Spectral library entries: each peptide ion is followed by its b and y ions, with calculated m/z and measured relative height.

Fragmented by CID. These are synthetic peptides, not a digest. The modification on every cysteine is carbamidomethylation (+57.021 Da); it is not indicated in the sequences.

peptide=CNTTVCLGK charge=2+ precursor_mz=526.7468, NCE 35
204.134 Th, 25 <y2>
239.128 Th, 1 <y4^2+>
275.081 Th, 55 <b2>
317.218 Th, 23 <y3>
339.186 Th, 1 <y6^2+>
376.129 Th, 24 <b3>
389.710 Th, 21 <y7^2+>
446.731 Th, 3 <y8^2+>
477.176 Th, 79 <b4>
477.249 Th, 79 <y4>
576.245 Th, 52 <b5>
576.317 Th, 52 <y5>
677.365 Th, 70 <y6>
736.275 Th, 4 <b6>
778.413 Th, 100 <y7>
849.359 Th, 12 <b7>
892.456 Th, 6 <y8>
906.381 Th, 11 <b8>

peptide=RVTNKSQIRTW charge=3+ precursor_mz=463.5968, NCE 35
205.097 Th, 5 <y1>
236.137 Th, 1 <b4^2+>
256.177 Th, 16 <b2>
288.169 Th, 1 <y4^2+>
300.185 Th, 4 <b5^2+>
306.145 Th, 7 <y2>
343.701 Th, 46 <b6^2+>
352.198 Th, 4 <y5^2+>
357.224 Th, 24 <b3>
395.714 Th, 43 <y6^2+>
407.730 Th, 8 <b7^2+>
459.761 Th, 1 <y7^2+>
464.272 Th, 1 <b8^2+>
471.267 Th, 28 <b4>
516.783 Th, 3 <y8^2+>
542.323 Th, 13 <b9^2+>
567.307 Th, 8 <y9^2+>
575.330 Th, 86 <y4>
592.847 Th, 6 <b10^2+>
599.362 Th, 100 <b5>
616.841 Th, 8 <y10^2+>
686.394 Th, 14 <b6>
703.389 Th, 58 <y5>
790.421 Th, 47 <y6>
814.453 Th, 1 <b7>
918.516 Th, 1 <y7>
1032.558 Th, 1 <y8>
1133.606 Th, 1 <y9>
1232.675 Th, 1 <y10>

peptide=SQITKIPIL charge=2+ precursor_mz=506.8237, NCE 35
216.098 Th, 66 <b2>
245.186 Th, 3 <y2>
329.182 Th, 26 <b3>
336.208 Th, 1 <b6^2+>
342.239 Th, 71 <y3>
384.734 Th, 32 <b7^2+>
399.278 Th, 1 <y7^2+>
430.230 Th, 10 <b4>
441.276 Th, 81 <b8^2+>
455.323 Th, 11 <y4>
463.308 Th, 3 <y8^2+>
558.325 Th, 11 <b5>
583.418 Th, 11 <y5>
671.409 Th, 76 <b6>
684.465 Th, 70 <y6>
768.461 Th, 8 <b7>
797.549 Th, 100 <y7>
881.545 Th, 37 <b8>

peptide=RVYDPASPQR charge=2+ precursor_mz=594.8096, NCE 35
175.119 Th, 1 <y1>
256.177 Th, 1 <b2>
279.653 Th, 1 <y5^2+>
303.178 Th, 1 <y2>
316.164 Th, 1 <b5^2+>
328.180 Th, 1 <y6^2+>
400.230 Th, 1 <y3>
419.240 Th, 1 <b3>
443.725 Th, 1 <b8^2+>
467.225 Th, 1 <y8^2+>
487.262 Th, 1 <y4>
507.754 Th, 1 <b9^2+>
534.267 Th, 100 <b4>
558.299 Th, 1 <y5>
631.320 Th, 1 <b5>
655.352 Th, 96 <y6>
702.357 Th, 1 <b6>
770.379 Th, 1 <y7>
789.389 Th, 3 <b7>
886.442 Th, 1 <b8>
933.442 Th, 1 <y8>
1014.500 Th, 2 <b9>
1032.511 Th, 2 <y9>